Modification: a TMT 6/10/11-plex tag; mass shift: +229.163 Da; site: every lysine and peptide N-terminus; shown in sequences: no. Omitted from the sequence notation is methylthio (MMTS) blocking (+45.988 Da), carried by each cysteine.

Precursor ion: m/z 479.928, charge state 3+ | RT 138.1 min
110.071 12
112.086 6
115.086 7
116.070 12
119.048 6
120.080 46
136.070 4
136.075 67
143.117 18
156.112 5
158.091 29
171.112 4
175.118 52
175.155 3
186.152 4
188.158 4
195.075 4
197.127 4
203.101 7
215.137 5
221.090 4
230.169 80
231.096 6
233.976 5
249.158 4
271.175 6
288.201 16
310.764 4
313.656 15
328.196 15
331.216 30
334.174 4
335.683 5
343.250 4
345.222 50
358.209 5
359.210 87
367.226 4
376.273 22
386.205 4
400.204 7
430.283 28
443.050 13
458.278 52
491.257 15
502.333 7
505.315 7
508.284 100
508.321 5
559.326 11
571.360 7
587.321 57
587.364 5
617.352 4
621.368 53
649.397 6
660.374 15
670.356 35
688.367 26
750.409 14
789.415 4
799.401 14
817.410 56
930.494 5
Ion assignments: y1 at 175.118, y2 at 288.201, y3 at 345.222, y4 at 508.284, y5 at 621.368, y6 at 750.409, b1 at 359.210, b2 at 458.278, b3 at 587.321, b4 at 688.367, b5 at 817.410, b6 at 930.494, y1-NH3 at 158.091, y2-NH3 at 271.175, y3-NH3 at 328.196, y4-NH3 at 491.257, b4-H2O at 670.356, b5-H2O at 799.401, a1 at 331.216, a2 at 430.283, a3 at 559.326, a4 at 660.374, a5 at 789.415, int. GL-CO at 143.117, int. GL at 171.112, int. ET-CO at 203.101, int. YG at 221.090, int. ET at 231.096, int. IYG at 334.174, imm(R-NH3) at 112.086, imm(Y) at 136.075, intact tag at 230.169
Candidate peptides:
  EVETEIYGLR (confident, 99%)
Molecular formula: C61[13C]4H105N14[15N]O21
Monoisotopic mass: 1436.7714 Da
Explained intensity: 80%
Cleavages seen: 9 of 9
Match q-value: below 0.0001
Protein: Ribosomal oxygenase 2 (Riox2, Q8CFC1)
Protein positions: 409-418
Measured neutral mass: 1436.762 Da

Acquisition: Species in the dataset: Mus musculus and Rattus norvegicus. enzyme=trypsin. Note that the instrument was Q Exactive HF.